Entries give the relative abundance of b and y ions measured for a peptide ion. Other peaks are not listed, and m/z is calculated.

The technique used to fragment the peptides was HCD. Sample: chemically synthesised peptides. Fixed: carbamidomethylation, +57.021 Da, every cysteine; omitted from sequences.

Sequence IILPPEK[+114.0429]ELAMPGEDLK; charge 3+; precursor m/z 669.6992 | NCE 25
147.113 10 y1
227.175 380 b2
260.197 40 y2
329.674 50 y6 2+
340.259 100 b3
395.194 20 y7 2+
561.288 10 y5
658.341 260 y6
785.893 100 y13 2+
789.381 60 y7
834.419 999 y14 2+
860.418 70 y8
890.961 460 y15 2+
947.503 20 y16 2+
973.502 20 y9

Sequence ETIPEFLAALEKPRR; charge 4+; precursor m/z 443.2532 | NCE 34
175.119 120 y1
231.098 30 b2
266.836 10 y6 3+
278.688 140 y4 2+
290.515 20 y7 3+
314.194 20 y8 3+
343.209 90 y5 2+
344.182 20 b3
399.751 220 y6 2+
428.273 70 y3
435.269 500 y7 2+
470.788 999 y8 2+
476.277 290 y12 3+
527.330 330 y9 2+
556.368 40 y4
570.277 30 b5
600.864 460 y10 2+
665.385 280 y11 2+
685.410 30 y5
713.912 50 y12 2+
717.345 20 b6
798.494 10 y6

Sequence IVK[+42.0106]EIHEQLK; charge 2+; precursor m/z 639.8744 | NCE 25
147.113 180 y1
213.160 120 b2
260.197 30 y2
383.265 170 b3
388.255 50 y3
512.308 60 b4
517.298 190 y4
533.798 999 y8 2+
583.332 470 y9 2+
654.357 230 y5
762.451 50 b6
767.441 200 y6
896.484 330 y7
1019.552 70 b8
1066.589 529 y8
1132.636 160 b9

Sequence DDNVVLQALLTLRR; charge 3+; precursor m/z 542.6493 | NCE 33
175.119 50 y1
231.061 110 b2
345.104 170 b3
421.782 30 y7 2+
444.173 60 b4
485.811 120 y8 2+
542.353 669 y9 2+
591.888 999 y10 2+
641.422 260 y11 2+
698.443 250 y12 2+
755.957 10 y13 2+
842.557 10 y7

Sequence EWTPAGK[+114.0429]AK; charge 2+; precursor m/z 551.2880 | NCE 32
147.113 20 y1
218.150 30 y2
316.129 120 b2
343.203 350 y6 2+
393.727 80 y7 2+
417.177 40 b3
460.288 30 y3
517.309 170 y4
588.346 180 y5
685.399 999 y6
786.447 270 y7